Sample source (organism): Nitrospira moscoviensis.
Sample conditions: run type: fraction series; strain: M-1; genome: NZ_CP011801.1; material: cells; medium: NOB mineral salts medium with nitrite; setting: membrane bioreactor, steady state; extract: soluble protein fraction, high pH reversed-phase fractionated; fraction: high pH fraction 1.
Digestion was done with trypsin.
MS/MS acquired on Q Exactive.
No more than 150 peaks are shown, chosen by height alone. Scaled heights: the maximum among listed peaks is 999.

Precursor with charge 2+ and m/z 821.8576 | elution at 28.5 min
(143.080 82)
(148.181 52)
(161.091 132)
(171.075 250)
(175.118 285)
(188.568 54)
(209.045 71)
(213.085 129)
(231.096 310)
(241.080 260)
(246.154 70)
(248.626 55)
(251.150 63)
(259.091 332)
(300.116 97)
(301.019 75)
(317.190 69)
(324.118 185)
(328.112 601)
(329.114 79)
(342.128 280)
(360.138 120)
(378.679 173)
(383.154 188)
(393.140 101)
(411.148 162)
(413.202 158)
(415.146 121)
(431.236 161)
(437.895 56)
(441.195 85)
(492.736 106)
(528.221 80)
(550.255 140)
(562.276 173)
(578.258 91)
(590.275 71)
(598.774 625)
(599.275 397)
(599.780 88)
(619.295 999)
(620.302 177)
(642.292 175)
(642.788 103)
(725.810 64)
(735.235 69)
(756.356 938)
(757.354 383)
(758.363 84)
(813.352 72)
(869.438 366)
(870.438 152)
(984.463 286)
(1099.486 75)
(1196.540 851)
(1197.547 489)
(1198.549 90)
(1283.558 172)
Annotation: {"175.118": "y_1 +R", "246.154": "y_2 +A", "317.190": "y_3 +A", "431.236": "y_4 +N", "562.276": "y_5 +M", "619.295": "y_6 +G", "756.356": "y_7 +H", "378.679": "y_7²⁺", "869.438": "y_8 +I", "984.463": "y_9 +D", "492.736": "y_9²⁺", "1099.486": "y_10 +D", "550.255": "y_10²⁺", "1196.540": "y_11 +P", "598.774": "y_11²⁺", "1283.558": "y_12 +S", "642.292": "y_12²⁺", "259.091": "b_2 +EE", "360.138": "b_3 +T", "241.080": "b_2-H2O", "342.128": "b_3-H2O", "231.096": "a_2", "813.352": "parent-NH3²⁺", "143.080": "int(AA)", "213.085": "int(PD)", "251.150": "int(IH)", "300.116": "int(SPD)", "328.112": "int(PDD)", "415.146": "int(SPDD)", "441.195": "int(PDDI)", "578.258": "int(PDDIH)", "329.114": "int(PDD) 13C", "599.275": "y_11²⁺ 13C", "599.780": "y_11²⁺ 13C2", "620.302": "y_6 13C", "642.788": "y_12²⁺ 13C", "757.354": "y_7 13C", "758.363": "y_7 13C2", "870.438": "y_8 13C", "1197.547": "y_11 13C", "1198.549": "y_11 13C2"}
Candidate: EETSPDDIHGMNAAR, 0.99
Modified residues: none; Calculated monoisotopic mass: 1641.7053 Da; Explained intensity: 85%; Bond coverage: 13 of 14; Organism: Nitrospira moscoviensis; Measured neutral mass: 1641.701 Da; Order not shown by the fragments: none